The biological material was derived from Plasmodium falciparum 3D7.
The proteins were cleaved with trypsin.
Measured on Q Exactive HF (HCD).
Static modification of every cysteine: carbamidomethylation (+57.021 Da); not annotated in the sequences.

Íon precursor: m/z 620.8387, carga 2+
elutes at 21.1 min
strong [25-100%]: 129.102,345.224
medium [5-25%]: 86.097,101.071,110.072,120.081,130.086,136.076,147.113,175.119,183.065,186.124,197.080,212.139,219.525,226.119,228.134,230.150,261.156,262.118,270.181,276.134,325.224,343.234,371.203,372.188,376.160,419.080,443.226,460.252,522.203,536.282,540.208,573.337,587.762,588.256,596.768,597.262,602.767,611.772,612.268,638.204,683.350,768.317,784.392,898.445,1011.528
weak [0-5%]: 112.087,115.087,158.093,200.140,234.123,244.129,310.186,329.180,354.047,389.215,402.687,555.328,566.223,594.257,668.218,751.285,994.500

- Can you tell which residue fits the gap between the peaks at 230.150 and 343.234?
  They sit 113.084 apart, and that matches leucine or isoleucine (L/I) (residue mass 113.084).

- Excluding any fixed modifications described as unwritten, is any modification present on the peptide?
  No, none.

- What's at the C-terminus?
  Lysine, written K.

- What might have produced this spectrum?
  1) TKLNTFFQNK, probability 0.99

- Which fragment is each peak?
  immonium L/I = 86.097; immonium Q = 101.071; immonium F = 120.081; y1-H2O = 129.102; y1-NH3 = 130.086; y1 = 147.113; b2-H2O = 212.139; b2 = 230.150; y2-NH3 = 244.129; y2 = 261.156; b3-H2O = 325.224; int LNT = 329.180; b3 = 343.234; y3-H2O = 371.203; y3-NH3 = 372.188; y3 = 389.215; y4 = 536.282; y5 = 683.350; y6 = 784.392; y7 = 898.445; y8-NH3 = 994.500; y8 = 1011.528

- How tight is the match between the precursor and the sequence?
  The error is +1.3 ppm relative to the theoretical m/z of 620.8379.

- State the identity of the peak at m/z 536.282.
  m/z 536.282 corresponds to y4, i.e. the last 4 residues (FQNK), charge 1+.

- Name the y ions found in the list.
  y1, y2, y3, y4, y5, y6, y7 and y8.